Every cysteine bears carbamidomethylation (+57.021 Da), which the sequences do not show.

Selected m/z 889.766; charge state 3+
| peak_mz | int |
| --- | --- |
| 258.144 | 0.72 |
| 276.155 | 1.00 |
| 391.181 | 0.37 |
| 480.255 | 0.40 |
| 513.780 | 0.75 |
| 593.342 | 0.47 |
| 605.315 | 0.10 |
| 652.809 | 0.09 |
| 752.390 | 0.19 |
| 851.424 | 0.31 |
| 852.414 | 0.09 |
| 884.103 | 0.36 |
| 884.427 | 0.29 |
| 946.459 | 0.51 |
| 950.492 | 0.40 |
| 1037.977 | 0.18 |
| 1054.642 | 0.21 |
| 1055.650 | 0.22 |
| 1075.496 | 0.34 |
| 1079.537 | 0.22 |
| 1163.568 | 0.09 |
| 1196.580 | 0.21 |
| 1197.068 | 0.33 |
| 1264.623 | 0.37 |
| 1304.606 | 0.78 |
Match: LTQHIEEVEGQVTQEGHFTIDEK
Confidence: confident, 99%
Not ruled out: none close
Elemental formula: C115H179N31O42
Theoretical neutral mass: 2666.2824 Da
Share of listed intensity explained: 79%
Cleavages seen: 13 of 22
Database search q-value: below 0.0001
Taxon: Pseudomonas putida
Order not fixed by the main ion series: L1-H4, G10-Q11, T13-Q14, G16-H17, T19-I20, E22-K23
Ion assignments:
ion	m/z
y(2)-H2O	258.144
y(2)	276.155
y(3)	391.181
b(4)	480.255
b(5)	593.342
y(5)	605.315
y(11)++	652.809
y(6)	752.390
b(7)	851.424
b(15)-H2O++	852.414
precursor-NH3+++	884.103
y(8)	946.459
b(8)	950.492
y(18)++	1037.977
y(9)	1075.496
b(9)	1079.537
b(21)++	1196.580
b(11)	1264.623
y(11)	1304.606

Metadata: In terms of species, the sample is from Pseudomonas putida KT2440. Experimental condition: strain: PaW85 (KT2440 isogenic); material: whole cells; genotype: wild type; medium: M9 glucose + casamino acids; time: mid-log phase. Digest: trypsin. MS/MS acquired on LTQ Orbitrap XL.